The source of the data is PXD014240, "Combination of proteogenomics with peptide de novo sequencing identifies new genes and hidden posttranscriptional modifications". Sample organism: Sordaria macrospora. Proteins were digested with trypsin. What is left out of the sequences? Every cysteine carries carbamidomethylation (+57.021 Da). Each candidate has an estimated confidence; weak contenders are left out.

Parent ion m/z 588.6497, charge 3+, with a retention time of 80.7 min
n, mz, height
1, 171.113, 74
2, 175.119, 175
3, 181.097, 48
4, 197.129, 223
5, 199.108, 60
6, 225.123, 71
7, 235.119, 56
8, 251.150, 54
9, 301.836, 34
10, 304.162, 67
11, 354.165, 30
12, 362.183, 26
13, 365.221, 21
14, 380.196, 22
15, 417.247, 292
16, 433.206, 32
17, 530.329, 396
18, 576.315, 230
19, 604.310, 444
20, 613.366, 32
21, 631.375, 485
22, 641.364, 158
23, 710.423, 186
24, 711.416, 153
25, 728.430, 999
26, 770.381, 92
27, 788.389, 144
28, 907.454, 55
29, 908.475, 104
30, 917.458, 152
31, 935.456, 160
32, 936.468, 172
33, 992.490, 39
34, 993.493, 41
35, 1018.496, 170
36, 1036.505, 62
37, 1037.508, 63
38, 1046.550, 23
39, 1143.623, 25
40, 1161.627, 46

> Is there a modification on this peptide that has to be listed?
Yes, record cyclisation to pyroglutamate on the N-terminus.

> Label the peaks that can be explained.
175.12 [y1 +R]; 304.16 [y2 +E]; 417.25 [y3 +L]; 530.33 [y4 +L]; 631.38 [y5 +T]; 728.43 [y6 +P]; 225.12 [b2 +(pyro)-QI]; 354.17 [b3 +E]; 604.31 [b5 +LH]; 788.39 [b7 +PS]; 935.46 [b8 +F]; 1036.51 [b9 +T]; 613.37 [y5-18]; 710.42 [y6-18]; 711.42 [y6-17]; 1046.55 [y9-17]; 1143.62 [y10-17]; 770.38 [b7-18]; 917.46 [b8-18]; 1018.50 [b9-18]; 197.13 [a2]; 576.32 [a5]; 171.11 [internal TP-28]; 181.10 [internal TP-18]; 199.11 [internal TP]; 235.12 [internal HP]; 251.15 [internal LH]; 362.18 [internal ELH-18]; 380.20 [internal ELH]; 433.21 [internal PSFT]; 1037.51 [b9 iso1]

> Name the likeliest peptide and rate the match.
(pyro)-QIELHPSFTPTLLER, confident, 99%

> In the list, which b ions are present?
b2, b3, b5, b7, b8 and b9.